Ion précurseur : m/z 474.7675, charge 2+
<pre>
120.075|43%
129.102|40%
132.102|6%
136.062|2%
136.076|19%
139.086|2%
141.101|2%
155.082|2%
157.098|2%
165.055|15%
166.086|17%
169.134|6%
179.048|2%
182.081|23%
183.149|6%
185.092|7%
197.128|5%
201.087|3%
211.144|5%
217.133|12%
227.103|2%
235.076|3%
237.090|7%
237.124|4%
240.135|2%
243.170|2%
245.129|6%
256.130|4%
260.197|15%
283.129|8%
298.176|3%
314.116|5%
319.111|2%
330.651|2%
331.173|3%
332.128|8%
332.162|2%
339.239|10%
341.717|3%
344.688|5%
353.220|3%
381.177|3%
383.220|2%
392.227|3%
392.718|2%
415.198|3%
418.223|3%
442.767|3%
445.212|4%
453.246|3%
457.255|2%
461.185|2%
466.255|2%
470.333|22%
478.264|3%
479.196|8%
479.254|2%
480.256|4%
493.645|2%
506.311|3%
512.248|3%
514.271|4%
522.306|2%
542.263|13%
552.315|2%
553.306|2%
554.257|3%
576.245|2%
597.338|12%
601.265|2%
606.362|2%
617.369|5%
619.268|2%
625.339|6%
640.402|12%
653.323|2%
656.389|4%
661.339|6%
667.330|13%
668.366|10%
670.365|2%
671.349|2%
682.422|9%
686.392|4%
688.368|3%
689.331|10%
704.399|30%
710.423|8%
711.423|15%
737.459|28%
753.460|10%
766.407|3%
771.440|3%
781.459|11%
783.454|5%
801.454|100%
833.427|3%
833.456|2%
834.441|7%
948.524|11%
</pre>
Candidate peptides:
#1 FPSM[Oxidation]PIKL 99%
Mods: oxidation on M4 | Molecular formula: C45H73N9O11S | Share of listed intensity explained: 44% | Bonds covered: 7 of 7 | Protein: Little elongation complex subunit 2 (ICE2, Q659A1) | Species: Homo sapiens | Order not fixed by the main ion series: none
Peaks accounted for:
- 132.102: y1
- 217.133: a2
- 243.170: y2-NH3
- 245.129: b2
- 260.197: y2
- 314.116: internal PSM[Oxidation]-H2O
- 332.128: internal PSM[Oxidation]
- 332.162: b3
- 339.239: internal PIK
- 392.227: y7-H2O 2+
- 392.718: y7-NH3 2+
- 415.198: b4-CH4SO
- 442.767: prec-CH4SO 2+
- 445.212: internal SM[Oxidation]PI
- 461.185: b4-H2O
- 466.255: prec-NH3 2+
- 470.333: y4
- 479.196: b4
- 512.248: b5-CH4SO
- 542.263: internal PSM[Oxidation]PI
- 576.245: b5
- 617.369: y5
- 640.402: y6-CH4SO
- 661.339: a6
- 686.392: y6-H2O
- 689.331: b6
- 704.399: y6
- 737.459: y7-CH4SO
- 801.454: y7
- 948.524: prec

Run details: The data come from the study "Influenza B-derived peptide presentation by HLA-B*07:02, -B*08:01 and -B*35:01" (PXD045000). The biological source of the sample is Homo sapiens. Sample conditions: strain: C1R.B*35:01; material: B-lymphoblastoid cells; genotype: transfected with HLA-B*35:01; treatment: uninfected; extract: HLA class I peptides immunopurified with W6/32 antibody; fraction: pool 3. These peptides were analyzed without prior protease digestion. The instrument was Q Exactive.